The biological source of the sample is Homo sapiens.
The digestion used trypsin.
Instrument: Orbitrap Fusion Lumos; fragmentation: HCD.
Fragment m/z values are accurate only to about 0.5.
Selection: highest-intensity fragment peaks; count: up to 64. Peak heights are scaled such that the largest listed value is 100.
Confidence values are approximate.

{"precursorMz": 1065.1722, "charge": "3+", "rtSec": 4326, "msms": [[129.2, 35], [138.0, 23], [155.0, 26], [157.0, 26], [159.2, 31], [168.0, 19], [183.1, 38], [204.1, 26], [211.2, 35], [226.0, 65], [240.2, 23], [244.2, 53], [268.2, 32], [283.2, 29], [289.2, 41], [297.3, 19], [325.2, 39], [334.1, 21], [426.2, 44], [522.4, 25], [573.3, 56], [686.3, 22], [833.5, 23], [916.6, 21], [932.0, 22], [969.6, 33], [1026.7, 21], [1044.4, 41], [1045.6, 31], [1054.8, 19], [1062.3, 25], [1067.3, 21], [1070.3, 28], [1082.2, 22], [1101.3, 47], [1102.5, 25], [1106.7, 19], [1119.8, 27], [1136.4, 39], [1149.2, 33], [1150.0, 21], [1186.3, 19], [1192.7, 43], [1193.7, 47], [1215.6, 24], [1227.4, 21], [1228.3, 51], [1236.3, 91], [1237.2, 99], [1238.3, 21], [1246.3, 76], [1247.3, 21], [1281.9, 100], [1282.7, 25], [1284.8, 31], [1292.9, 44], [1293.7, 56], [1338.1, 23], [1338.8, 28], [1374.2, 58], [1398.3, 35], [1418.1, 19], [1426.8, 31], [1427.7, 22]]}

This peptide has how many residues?
Its length is 30 residues.

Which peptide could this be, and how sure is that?
GVSVGPILSSSASDIFCDNENGPNFLFHNR (99%)

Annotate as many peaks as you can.
129.2 [a2] | 157.0 [b2] | 244.2 [b3] | 289.2 [y2] | 325.2 [b4-H2O] | 426.2 [y3] | 573.3 [y4] | 686.3 [y5] | 833.5 [y6] | 916.6 [b19-H2O 2+] | 1026.7 [y17 2+] | 1044.4 [y8] | 1070.3 [y18 2+] | 1149.2 [y20 2+] | 1192.7 [y21 2+] | 1215.6 [y10] | 1236.3 [y22 2+] | 1292.9 [y23 2+]